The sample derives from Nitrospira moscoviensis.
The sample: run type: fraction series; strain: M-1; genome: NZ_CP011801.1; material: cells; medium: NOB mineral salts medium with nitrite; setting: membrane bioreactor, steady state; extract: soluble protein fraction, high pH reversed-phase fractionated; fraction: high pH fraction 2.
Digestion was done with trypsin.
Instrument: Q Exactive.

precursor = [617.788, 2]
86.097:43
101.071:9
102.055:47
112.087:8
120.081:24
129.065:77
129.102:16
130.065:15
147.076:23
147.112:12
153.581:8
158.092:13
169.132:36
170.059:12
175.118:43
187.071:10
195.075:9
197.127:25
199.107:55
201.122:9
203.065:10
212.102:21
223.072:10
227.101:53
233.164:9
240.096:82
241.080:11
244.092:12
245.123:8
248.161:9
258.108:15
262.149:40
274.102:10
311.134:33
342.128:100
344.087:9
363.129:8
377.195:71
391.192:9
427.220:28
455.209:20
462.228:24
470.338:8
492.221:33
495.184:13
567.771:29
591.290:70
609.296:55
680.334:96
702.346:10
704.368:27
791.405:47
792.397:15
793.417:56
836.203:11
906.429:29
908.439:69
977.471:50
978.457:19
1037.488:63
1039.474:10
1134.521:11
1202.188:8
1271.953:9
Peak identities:
y1 +R	175.118
y3 +AM	377.195
y4 +D	492.221
y5 +V	591.290
y6 +I	704.368
y7 +S	791.405
y8 +D	906.429
y9 +A	977.471
b2 +EQ	258.108
y1-NH3	158.092
b2-H2O	240.096
b2-NH3	241.080
b3-H2O	311.134
a1	102.055
ADS internal	274.102
imm. L/I	86.097
imm. Q	101.071
imm. R-NH3	112.087
Proposed sequence: EQADSIVDAMR
Posterior probability: 0.99
Monoisotopic mass: 1233.5660 Da
Bonds covered: 8 of 10
Protein: Hydrogenase maturation protein (hypE, A0A088NNR9)
Residues the ladder does not order: E1-Q2, A9-M10
Apparently also in the isolation window: VPEDIAFAESR (2+), giving b2 197.127, y2 262.149, y3 391.192, y4 462.228, y5 609.296, y6 680.334, y7 793.417, y8 908.439, y9 1037.488